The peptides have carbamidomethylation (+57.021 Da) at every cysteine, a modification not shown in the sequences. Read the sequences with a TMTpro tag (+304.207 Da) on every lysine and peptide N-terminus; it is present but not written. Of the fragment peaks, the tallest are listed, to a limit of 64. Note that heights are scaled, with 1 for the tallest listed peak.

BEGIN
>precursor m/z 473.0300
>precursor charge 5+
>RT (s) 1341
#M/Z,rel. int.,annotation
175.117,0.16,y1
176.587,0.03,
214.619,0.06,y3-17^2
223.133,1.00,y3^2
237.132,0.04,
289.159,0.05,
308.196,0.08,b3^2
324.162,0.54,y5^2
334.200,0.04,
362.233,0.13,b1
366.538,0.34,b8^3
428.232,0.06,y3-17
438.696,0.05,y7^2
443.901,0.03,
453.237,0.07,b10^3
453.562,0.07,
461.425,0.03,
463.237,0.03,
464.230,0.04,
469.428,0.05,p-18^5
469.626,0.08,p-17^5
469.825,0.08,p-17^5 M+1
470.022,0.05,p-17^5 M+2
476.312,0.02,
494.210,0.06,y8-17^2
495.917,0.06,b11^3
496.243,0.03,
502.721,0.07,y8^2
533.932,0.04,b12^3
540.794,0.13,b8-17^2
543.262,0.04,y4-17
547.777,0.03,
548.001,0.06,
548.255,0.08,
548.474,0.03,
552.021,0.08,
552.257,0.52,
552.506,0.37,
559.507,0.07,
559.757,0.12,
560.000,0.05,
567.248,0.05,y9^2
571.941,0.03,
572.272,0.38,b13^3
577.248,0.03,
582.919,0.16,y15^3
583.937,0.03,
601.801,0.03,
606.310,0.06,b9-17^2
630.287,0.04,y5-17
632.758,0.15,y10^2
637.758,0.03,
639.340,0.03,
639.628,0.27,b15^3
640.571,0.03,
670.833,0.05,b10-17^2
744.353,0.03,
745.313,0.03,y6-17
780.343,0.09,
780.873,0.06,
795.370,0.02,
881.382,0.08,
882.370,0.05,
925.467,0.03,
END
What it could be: {"GPRPGRGDMEQNDSDNRR": 0.99}
Calculated monoisotopic mass: 2360.1324 Da | Explained intensity: 64% | Bonds covered: 10 of 17 | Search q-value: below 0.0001 | Protein's organism: Homo sapiens | Observed mass: 2360.114 Da

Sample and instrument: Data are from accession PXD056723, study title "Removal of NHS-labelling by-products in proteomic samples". Species listed for the study: Homo sapiens and Bos taurus. Tryptic digests labelled with TMTpro, quenched/treated with Tris, hydroxylamine or methylamine (or methanol, ammonium hydroxide for protein mix, 3 h); channels pooled and phosphopeptides enriched with magnetic Zr IMAC beads; LC-MS/MS on Orbitrap Ascend. Conditions of this sample: strain: Expi293; material: cell line tryptic peptides; treatment: Tris quench. Digestion enzyme: trypsin. Spectra were recorded on Orbitrap Ascend using HCD fragmentation.